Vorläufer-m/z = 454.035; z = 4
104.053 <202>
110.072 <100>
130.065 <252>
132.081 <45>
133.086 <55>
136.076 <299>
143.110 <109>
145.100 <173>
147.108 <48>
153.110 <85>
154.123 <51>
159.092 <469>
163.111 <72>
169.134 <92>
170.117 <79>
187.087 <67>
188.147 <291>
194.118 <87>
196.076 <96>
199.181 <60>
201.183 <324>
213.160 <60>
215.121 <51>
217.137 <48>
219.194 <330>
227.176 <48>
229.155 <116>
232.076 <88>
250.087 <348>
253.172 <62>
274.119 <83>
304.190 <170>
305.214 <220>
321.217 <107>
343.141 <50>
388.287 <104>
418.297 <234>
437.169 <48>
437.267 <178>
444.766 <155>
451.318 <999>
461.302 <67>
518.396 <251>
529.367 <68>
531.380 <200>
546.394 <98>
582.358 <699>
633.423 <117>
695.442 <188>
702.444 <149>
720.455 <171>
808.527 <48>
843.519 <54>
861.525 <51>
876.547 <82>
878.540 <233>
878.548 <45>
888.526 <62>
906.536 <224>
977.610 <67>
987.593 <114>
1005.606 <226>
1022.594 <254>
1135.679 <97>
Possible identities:
* K(+304.21)LSSWVLLMK(+304.21)	65%
* (+304.21)-KLSSWVLLMK(+304.21)	35%
Taxon: Homo sapiens
Labelled peaks (best match):
ion	m/z
y1	451.318
y2	582.358
y3	695.442
y4	808.527
b2	546.394
b3	633.423
b4	720.455
b5	906.536
b6	1005.606
b2-17	529.367
b4-18	702.444
b5-18	888.526
b5-18^2	444.766
b6-18	987.593
a2	518.396
a5	878.540
a6	977.610
internal LL-28	199.181
internal VL	213.160
internal LL	227.176
internal SW	274.119
Imm-M	104.053
Imm-W	159.092
whole tag	305.214

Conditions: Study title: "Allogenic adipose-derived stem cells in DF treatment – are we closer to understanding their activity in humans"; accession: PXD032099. The material is from Homo sapiens. Recorded for this sample: material: wound scraping; clinical group: neuropathic diabetic foot ulcer. Digestion enzyme: trypsin. Acquired on Q Exactive. Processing: isotope clusters collapsed and converted to charge 1; other peaks left as measured.